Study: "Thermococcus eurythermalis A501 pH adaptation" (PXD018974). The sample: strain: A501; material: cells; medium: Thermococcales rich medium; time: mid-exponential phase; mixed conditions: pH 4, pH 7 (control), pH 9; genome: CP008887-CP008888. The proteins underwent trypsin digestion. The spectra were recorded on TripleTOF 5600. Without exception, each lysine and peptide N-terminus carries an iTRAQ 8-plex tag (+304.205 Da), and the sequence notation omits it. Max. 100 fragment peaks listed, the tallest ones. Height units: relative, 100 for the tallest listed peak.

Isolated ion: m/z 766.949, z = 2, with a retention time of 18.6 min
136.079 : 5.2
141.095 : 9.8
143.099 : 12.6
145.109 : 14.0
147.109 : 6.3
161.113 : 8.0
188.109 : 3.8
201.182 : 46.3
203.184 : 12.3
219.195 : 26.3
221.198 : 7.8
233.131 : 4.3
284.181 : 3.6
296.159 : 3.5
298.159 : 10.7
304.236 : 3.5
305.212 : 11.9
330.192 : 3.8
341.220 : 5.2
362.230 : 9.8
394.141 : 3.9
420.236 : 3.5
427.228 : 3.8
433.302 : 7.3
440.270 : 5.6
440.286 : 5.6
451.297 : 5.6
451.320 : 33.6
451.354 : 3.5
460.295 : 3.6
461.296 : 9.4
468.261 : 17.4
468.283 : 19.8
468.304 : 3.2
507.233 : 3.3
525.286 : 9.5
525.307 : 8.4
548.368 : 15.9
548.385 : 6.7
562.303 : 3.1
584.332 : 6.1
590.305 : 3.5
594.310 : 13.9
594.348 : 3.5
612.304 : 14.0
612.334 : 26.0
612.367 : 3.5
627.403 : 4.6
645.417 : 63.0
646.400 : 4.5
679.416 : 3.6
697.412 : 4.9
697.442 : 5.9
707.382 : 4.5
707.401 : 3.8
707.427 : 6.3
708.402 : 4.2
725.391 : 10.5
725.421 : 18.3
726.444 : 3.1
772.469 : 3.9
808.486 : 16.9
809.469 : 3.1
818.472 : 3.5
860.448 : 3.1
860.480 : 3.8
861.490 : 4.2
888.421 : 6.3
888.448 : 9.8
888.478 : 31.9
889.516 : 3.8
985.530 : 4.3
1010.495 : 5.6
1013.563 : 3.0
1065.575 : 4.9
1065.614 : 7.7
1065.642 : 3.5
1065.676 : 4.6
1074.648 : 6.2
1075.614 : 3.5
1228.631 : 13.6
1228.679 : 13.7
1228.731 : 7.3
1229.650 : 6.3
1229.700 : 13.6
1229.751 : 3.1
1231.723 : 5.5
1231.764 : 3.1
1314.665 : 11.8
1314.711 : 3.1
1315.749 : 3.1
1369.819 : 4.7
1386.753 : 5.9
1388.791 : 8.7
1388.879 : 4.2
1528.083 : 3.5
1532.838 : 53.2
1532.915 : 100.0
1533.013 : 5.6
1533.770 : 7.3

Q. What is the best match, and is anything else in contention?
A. YGSIYPPK
Estimated confidence: 0.99

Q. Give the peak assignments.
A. {"prec": 1532.915, "y3": 645.417, "y1": 451.320, "b5": 888.478, "b3": 612.334, "b1": 468.283, "b4": 725.421, "y4": 808.486, "y2": 548.368, "b3-H2O": 594.310, "intact tag": 305.212, "y5++": 461.296, "b2": 525.307, "y7": 1065.614, "a3": 584.332, "a1": 440.286, "immonium Y": 136.079, "a4": 697.412, "b6": 985.530, "a5 13C": 861.490, "b4-H2O": 707.401, "a5": 860.480}

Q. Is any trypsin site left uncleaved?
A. No missed sites.